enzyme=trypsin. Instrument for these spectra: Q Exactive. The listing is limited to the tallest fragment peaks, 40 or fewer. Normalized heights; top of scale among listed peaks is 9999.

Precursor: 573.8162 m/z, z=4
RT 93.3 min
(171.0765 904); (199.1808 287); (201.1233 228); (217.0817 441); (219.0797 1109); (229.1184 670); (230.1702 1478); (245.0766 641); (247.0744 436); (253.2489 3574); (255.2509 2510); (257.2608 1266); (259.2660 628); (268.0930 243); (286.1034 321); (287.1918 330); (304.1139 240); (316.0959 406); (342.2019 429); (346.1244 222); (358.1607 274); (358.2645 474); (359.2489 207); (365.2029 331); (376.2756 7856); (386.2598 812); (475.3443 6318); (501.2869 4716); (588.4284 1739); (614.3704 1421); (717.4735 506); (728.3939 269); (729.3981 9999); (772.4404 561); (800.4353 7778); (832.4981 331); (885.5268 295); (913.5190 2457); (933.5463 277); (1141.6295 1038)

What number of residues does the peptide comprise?
It contains 17 residues.

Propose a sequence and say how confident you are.
[TMT6plex]-GVDLDALLDMSTDELVK[TMT6plex] - 99%

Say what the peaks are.
201.1233 internal DL-CO, 217.0817 internal TD, 219.0797 internal MS, 229.1184 internal DL, 230.1702 whole tag, 245.0766 internal DE, 247.0744 internal DM, 286.1034 internal STD-H2O, 287.1918 b1, 304.1139 internal STD, 342.2019 internal LLD, 346.1244 internal TDE, 358.1607 internal DEL, 358.2645 a2, 359.2489 y1-NH3, 376.2756 y1, 386.2598 b2, 475.3443 y2, 501.2869 b3, 588.4284 y3, 614.3704 b4, 717.4735 y4, 729.3981 b5, 772.4404 a6, 800.4353 b6, 832.4981 y5, 885.5268 a7, 913.5190 b7, 933.5463 y6, 1141.6295 b9

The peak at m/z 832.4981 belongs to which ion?
For m/z 832.4981, the assignment is y5: the last 5 residues (DELVK), charge 1+.